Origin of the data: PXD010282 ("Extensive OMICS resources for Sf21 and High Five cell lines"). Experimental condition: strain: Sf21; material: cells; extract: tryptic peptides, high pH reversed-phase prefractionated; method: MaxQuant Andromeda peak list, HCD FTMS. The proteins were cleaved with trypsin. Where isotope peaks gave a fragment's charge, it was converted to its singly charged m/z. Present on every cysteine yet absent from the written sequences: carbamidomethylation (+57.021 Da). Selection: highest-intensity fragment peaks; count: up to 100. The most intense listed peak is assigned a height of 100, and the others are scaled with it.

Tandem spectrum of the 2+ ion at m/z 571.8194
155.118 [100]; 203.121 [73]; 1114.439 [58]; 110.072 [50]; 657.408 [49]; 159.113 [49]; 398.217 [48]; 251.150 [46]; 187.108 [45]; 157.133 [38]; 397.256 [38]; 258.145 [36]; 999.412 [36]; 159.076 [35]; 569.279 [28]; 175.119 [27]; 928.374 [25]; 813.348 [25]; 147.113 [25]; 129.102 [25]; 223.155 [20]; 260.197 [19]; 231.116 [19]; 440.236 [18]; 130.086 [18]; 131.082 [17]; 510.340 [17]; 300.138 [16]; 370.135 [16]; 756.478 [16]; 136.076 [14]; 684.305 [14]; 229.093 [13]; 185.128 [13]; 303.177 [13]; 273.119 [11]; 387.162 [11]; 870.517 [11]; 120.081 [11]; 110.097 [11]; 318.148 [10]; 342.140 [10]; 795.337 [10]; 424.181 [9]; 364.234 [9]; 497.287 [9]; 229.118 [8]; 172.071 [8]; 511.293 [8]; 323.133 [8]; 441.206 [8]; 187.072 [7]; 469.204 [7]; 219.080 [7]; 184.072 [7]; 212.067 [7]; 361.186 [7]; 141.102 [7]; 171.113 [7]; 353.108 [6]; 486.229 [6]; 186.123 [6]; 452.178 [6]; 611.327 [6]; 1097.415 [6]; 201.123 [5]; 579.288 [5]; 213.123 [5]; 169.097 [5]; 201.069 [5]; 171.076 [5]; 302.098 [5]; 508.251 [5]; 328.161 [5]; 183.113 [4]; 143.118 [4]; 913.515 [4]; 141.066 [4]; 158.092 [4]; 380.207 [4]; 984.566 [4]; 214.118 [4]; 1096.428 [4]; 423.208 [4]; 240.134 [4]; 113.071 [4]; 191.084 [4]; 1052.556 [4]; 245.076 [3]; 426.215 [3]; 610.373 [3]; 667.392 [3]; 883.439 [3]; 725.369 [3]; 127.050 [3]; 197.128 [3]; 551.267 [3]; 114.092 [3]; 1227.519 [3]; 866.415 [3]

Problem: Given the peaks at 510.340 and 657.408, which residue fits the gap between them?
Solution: With a residue mass of 147.068, phenylalanine (F) matches the gap of 147.068.

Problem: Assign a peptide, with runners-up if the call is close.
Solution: TGNNVFLHIK
Estimated confidence: firm
Other contenders: n/a

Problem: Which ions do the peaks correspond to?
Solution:
immonium H	110.07
immonium F	120.08
y1-H2O	129.10
y1-NH3	130.09
a2	131.08
b2-H2O	141.07
y1	147.11
b2	159.08
y2	260.20
b3	273.12
int(NNV)	328.16
int(NVF)	361.19
int(LHI)	364.23
b4-NH3	370.14
b4	387.16
y3	397.26
int(FLH)	398.22
b5-NH3	469.20
b5	486.23
int(VFLH)	497.29
y4	510.34
y5	657.41
y6	756.48
b8-NH3	866.42
y7	870.52
b8	883.44
y8	984.57

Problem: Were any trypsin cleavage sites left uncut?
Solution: No, none.

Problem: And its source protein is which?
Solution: Ubiquitin carboxyl-terminal hydrolase (SFRICE_000703, A0A2H1VSJ8, Spodoptera frugiperda), residues 63 to 72; number of other genes with the same peptide: 1.

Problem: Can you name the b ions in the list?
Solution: b2, b3, b4, b5 and b8.

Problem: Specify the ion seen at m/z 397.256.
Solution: mz=397.256; ion=y3; description=the last 3 residues (HIK), charge 1+